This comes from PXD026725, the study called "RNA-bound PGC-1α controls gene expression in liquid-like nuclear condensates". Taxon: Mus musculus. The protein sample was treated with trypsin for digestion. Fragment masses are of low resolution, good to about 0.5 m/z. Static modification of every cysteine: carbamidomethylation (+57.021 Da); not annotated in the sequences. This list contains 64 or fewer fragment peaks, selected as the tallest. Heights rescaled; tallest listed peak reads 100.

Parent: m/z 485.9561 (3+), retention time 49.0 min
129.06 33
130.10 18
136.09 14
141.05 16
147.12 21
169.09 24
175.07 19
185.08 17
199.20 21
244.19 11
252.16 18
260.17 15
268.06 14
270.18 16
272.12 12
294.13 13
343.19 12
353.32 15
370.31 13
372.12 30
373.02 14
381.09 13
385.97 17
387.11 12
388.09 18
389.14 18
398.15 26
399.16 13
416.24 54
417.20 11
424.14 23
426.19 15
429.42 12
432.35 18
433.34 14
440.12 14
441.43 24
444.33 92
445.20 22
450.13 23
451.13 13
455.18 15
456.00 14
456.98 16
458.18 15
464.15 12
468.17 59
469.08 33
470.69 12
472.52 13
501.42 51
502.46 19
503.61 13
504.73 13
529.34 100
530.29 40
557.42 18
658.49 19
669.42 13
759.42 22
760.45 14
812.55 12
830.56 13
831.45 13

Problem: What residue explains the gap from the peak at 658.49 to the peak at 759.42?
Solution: Subtraction gives 100.93, which matches the residue mass of threonine (T) (101.05).

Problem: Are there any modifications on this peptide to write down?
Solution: No.

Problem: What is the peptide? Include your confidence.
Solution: RASTLPATTLPSLK
Confidence in the match: confident, 99%

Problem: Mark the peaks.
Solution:
a1 or y1-H2O 129.06
y1 147.12
y2 260.17
b4 416.24
b4 iso1 417.20
y4 444.33
y4 iso1 445.20
b5 529.34
b5 iso1 530.29
y5 557.42
y6 658.49
y7 759.42
y7 iso1 760.45
y8 830.56